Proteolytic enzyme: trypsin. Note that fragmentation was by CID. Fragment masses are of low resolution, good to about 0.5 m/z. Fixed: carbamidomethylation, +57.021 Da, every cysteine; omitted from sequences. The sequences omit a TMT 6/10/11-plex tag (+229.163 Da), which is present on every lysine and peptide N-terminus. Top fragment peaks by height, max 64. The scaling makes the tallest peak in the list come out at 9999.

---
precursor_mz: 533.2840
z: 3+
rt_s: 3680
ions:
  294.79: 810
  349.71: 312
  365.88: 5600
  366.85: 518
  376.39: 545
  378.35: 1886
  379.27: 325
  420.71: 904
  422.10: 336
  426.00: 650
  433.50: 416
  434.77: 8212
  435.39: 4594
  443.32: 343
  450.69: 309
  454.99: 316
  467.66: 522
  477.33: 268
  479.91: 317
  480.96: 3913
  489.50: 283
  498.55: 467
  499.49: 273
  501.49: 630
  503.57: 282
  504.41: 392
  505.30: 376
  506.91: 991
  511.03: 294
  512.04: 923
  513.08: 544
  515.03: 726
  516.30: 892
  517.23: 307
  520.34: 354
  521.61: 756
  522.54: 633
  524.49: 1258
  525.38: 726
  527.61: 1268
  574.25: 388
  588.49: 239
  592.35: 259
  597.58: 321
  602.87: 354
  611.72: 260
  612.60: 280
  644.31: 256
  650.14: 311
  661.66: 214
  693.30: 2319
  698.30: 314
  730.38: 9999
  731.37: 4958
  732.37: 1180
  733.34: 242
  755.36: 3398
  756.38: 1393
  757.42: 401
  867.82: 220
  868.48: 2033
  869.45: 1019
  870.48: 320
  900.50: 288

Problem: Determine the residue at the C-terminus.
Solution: That is arginine (R).

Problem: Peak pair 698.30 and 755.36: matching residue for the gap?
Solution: The gap amounts to 57.06; the matching residue is glycine (G) at residue mass 57.02.

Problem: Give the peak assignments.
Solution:
504.41 y4
730.38 y6
365.88 y6++
900.50 y8
698.30 b5
755.36 b6
378.35 b6++
868.48 b7
434.77 b7++
527.61 precursor-H2O+++
731.37 y6 iso1
756.38 b6 iso1
869.45 b7 iso1

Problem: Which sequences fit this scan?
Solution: GPEGQGLPEVETR
ID confidence: very strong, 99%

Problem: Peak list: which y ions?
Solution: y4, y6 and y8.

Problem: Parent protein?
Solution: Coiled-coil domain-containing protein 93 (CCDC93, Q567U6), residues 6 to 18.

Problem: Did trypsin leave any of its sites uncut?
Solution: The peptide contains none.